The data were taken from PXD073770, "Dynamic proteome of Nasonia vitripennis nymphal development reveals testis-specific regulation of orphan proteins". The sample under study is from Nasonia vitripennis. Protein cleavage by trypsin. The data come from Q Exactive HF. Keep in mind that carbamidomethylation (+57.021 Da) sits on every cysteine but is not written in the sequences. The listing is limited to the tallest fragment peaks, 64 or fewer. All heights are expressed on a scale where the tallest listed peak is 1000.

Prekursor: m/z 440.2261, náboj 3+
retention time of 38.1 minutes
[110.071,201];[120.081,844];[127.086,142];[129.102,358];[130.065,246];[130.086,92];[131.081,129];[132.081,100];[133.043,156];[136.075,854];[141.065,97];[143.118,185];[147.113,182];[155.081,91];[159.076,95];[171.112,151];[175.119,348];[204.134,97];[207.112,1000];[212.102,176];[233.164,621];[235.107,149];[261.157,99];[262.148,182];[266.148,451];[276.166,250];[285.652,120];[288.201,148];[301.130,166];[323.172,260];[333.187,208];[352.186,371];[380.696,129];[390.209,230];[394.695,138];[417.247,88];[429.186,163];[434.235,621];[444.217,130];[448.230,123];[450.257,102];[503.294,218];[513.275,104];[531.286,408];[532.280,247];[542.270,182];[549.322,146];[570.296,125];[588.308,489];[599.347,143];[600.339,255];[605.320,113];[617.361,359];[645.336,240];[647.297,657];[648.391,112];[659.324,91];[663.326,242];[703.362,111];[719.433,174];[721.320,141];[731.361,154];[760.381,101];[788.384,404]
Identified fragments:
- 175.119: y1 +R
- 262.148: y2 +S
- 333.187: y3 +A
- 434.235: y4 +T
- 531.286: y5 +P
- 266.148: y5²⁺
- 588.308: y6 +G
- 235.107: b2 +SF
- 448.230: b4 +RG
- 731.361: b6 +PW
- 788.384: b7 +G
- 394.695: b7²⁺
- 513.275: y5-H2O
- 570.296: y6-H2O
- 285.652: y6-H2O²⁺
- 207.112: a2
- 703.362: a6
- 120.081: imm. F
Possible peptides:
1. SFRGPWGPTASR (prob. 0.99)
Mods: none
Elemental formula: C59H87N19O16
Monoisotopic mass: 1317.6578 Da
Observed mass: 1317.656 Da
Order not fixed by the main ion series: S1-F2, R3-G4, P5-W6